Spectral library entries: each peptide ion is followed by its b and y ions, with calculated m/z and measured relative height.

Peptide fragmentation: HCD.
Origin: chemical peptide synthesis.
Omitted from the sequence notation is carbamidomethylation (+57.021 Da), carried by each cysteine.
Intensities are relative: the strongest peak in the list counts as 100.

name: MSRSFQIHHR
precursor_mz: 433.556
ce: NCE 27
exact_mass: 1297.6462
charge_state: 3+
mz: [156.593, 175.119, 219.080, 225.122, 281.664, 305.144, 312.178, 345.693, 369.174, 375.181, 419.228, 449.237, 462.213, 462.744, 494.245, 540.794, 562.321, 562.775, 584.310, 609.281, 690.379, 737.340, 850.424, 987.483]
h: [3, 45, 2, 39, 9, 3, 58, 1, 16, 2, 2, 100, 2, 4, 11, 6, 33, 10, 50, 20, 5, 52, 27, 13]
ion: ["y_2 2+", "y_1", "b_2", "y_3 2+", "y_4 2+", "b_5 2+", "y_2", "y_5 2+", "b_6 2+", "b_3", "y_6 2+", "y_3", "b_4", "y_7 2+", "b_8 2+", "y_8 2+", "y_4", "b_9 2+", "y_9 2+", "b_5", "y_5", "b_6", "b_7", "b_8"]

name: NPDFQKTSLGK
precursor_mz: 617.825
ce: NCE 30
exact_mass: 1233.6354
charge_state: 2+
mz: [147.113, 204.134, 317.218, 404.250, 454.764, 459.719, 505.298, 512.277, 560.803, 730.352, 831.400, 908.520, 918.432, 1023.547, 1031.516, 1088.537, 1120.600]
h: [32, 100, 27, 38, 5, 3, 62, 17, 46, 28, 14, 3, 14, 28, 25, 10, 11]
ion: ["y_1", "y_2", "y_3", "y_4", "y_8 2+", "b_8 2+", "y_5", "y_9 2+", "y_10 2+", "b_6", "b_7", "y_8", "b_8", "y_9", "b_9", "b_10", "y_10"]

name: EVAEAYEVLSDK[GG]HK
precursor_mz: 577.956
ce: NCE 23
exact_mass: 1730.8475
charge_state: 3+
mz: [229.118, 300.155, 364.688, 421.230, 470.764, 526.310, 535.285, 616.817, 641.337, 652.336, 663.298, 716.857, 728.369, 752.376, 801.910, 841.453, 940.521, 1069.564]
h: [9, 1, 2, 3, 4, 2, 10, 42, 2, 100, 1, 51, 6, 95, 3, 4, 3, 1]
ion: ["b_2", "b_3", "y_5 2+", "y_6 2+", "y_7 2+", "y_3", "y_8 2+", "y_9 2+", "y_4", "y_10 2+", "b_6", "y_11 2+", "y_5", "y_12 2+", "y_13 2+", "y_6", "y_7", "y_8"]

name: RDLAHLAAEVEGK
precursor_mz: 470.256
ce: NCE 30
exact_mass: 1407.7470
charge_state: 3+
mz: [147.113, 204.134, 297.161, 333.177, 353.703, 385.219, 389.222, 424.741, 432.245, 456.257, 477.256, 489.262, 538.796, 561.288, 593.315, 603.317, 631.828, 632.325, 703.362, 706.399, 777.437, 816.446, 848.474, 977.516]
h: [10, 36, 100, 13, 34, 6, 39, 28, 12, 71, 6, 62, 11, 9, 67, 7, 2, 37, 58, 5, 5, 18, 3, 5]
ion: ["y_1", "y_2", "b_5 2+", "y_3", "b_6 2+", "b_3", "b_7 2+", "b_8 2+", "y_4", "b_4", "y_9 2+", "b_9 2+", "b_10 2+", "y_5", "b_5", "b_11 2+", "b_12 2+", "y_6", "y_7", "b_6", "b_7", "y_8", "b_8", "b_9"]

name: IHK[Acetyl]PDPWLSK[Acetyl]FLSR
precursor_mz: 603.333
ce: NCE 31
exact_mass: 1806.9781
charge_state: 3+
mz: [175.119, 251.150, 262.151, 317.171, 346.708, 365.698, 375.235, 390.224, 421.256, 446.766, 458.737, 515.279, 522.303, 588.332, 633.336, 692.409, 730.388, 779.441, 892.525, 916.468, 1029.552, 1078.604, 1116.584, 1175.657]
h: [7, 13, 17, 6, 3, 6, 13, 5, 37, 4, 9, 5, 41, 4, 27, 20, 15, 100, 45, 24, 5, 3, 3, 1]
ion: ["y_1", "b_2", "y_2", "b_5 2+", "y_5 2+", "b_6 2+", "y_3", "y_6 2+", "b_3", "y_7 2+", "b_7 2+", "b_8 2+", "y_4", "y_9 2+", "b_5", "y_5", "b_6", "y_6", "y_7", "b_7", "b_8", "y_8", "b_9", "y_9"]

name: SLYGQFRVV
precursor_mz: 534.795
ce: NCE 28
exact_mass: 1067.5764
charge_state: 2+
mz: [118.086, 201.123, 324.695, 364.187, 373.256, 421.208, 426.722, 434.737, 491.279, 520.324, 648.383, 705.404, 852.436, 868.468, 951.505]
h: [2, 29, 2, 4, 6, 1, 4, 19, 1, 19, 14, 77, 4, 100, 1]
ion: ["y_1", "b_2", "y_5 2+", "b_3", "y_3", "b_4", "b_7 2+", "y_7 2+", "y_8 2+", "y_4", "y_5", "y_6", "b_7", "y_7", "b_8"]

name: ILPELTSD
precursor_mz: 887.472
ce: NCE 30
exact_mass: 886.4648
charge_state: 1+
mz: [221.077, 227.175, 322.124, 435.209, 453.271, 564.251, 566.355, 661.304, 667.403, 774.388]
h: [8, 10, 6, 9, 20, 4, 8, 100, 4, 4]
ion: ["y_2", "b_2", "y_3", "y_4", "b_4", "y_5", "b_5", "y_6", "b_6", "y_7"]

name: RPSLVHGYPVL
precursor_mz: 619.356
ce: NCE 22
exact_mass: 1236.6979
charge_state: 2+
mz: [132.102, 328.223, 374.217, 454.277, 455.748, 491.286, 504.275, 548.308, 553.346, 553.809, 685.367, 690.405, 747.426, 784.435, 910.489, 1081.604]
h: [1, 69, 4, 2, 33, 3, 18, 5, 7, 100, 6, 14, 5, 1, 78, 2]
ion: ["y_1", "y_3", "b_7 2+", "b_4", "b_8 2+", "y_4", "b_9 2+", "y_5", "b_5", "b_10 2+", "y_6", "b_6", "b_7", "y_7", "b_8", "y_10"]